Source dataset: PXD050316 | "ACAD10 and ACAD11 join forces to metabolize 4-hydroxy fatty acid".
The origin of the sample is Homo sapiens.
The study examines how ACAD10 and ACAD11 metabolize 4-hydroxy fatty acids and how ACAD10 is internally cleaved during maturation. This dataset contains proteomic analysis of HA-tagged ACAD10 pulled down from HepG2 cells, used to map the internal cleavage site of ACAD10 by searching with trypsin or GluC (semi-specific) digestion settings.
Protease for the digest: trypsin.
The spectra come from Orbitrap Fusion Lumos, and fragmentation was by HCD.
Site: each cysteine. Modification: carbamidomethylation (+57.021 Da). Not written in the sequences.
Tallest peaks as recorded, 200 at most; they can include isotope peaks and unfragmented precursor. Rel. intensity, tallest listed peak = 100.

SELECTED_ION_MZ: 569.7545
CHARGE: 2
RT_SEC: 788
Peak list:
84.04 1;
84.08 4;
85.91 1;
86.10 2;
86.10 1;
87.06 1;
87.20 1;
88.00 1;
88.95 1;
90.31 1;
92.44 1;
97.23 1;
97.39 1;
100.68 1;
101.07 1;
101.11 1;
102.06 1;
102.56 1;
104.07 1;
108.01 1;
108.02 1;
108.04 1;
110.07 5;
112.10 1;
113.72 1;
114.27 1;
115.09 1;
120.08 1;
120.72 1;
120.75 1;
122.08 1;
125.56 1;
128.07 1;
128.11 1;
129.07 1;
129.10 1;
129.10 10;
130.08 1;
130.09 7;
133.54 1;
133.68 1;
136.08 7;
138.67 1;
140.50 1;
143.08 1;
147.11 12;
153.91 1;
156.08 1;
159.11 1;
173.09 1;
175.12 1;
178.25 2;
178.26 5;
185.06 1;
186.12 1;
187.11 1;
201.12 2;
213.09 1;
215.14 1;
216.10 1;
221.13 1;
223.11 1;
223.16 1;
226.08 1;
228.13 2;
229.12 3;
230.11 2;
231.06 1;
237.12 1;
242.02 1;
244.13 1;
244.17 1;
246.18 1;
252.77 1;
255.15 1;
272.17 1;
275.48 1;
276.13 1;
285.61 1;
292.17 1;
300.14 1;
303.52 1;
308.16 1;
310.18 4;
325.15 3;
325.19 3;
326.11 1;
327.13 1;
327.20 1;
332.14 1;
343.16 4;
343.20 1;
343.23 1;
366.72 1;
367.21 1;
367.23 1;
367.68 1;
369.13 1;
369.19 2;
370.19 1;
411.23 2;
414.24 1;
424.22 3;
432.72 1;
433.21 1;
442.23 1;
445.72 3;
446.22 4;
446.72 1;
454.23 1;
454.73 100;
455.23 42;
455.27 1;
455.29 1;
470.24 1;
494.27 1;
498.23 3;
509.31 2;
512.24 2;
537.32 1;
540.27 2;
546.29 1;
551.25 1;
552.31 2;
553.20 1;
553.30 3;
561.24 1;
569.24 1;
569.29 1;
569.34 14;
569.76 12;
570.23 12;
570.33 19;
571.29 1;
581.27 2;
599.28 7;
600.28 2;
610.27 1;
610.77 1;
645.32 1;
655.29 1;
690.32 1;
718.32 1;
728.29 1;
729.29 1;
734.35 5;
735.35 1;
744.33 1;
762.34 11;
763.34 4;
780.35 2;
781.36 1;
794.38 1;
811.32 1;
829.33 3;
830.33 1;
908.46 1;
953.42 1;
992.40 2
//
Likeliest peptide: DDPRDETYK 0.99
Modified residues: none; Formula: C47H71N13O20; Precursor error: +0.5 ppm; Backbone bonds with an ion: 7 of 8; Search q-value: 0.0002; Species: Homo sapiens; Observed mass: 1137.494 Da; Order taken from the database: P3-R4
Peak identities: 454.73 y7++; 455.23 y7++ M+1; 569.76 prec++; 147.11 y1; 762.34 int PRDETY; 129.10 y1-H2O; 130.09 y1-NH3; 599.28 int PRDET; 136.08 imm. Y; 310.18 y2; 446.22 y7-NH3++; 84.08 imm. K-NH3; 763.34 int PRDETY M+1; 445.72 y7-H2O++; 498.23 int PRDE; 829.33 b7; 411.23 y3; 369.19 int DPR; 512.24 y8++; 992.40 b8; 600.28 int PRDET M+1; 540.27 y4; 446.72 y7-NH3++ M+1; 561.24 prec-NH3++; 728.29 b6; 231.06 b2; 830.33 b7 M+1; 292.17 y2-H2O; 655.29 y5; 811.32 b7-H2O; 794.38 y6-NH3; 908.46 y7; 729.29 b6 M+1; 102.06 imm. E; 101.11 imm. K; 213.09 int DP; 370.19 int DPR M+1; 84.04 imm. E-H2O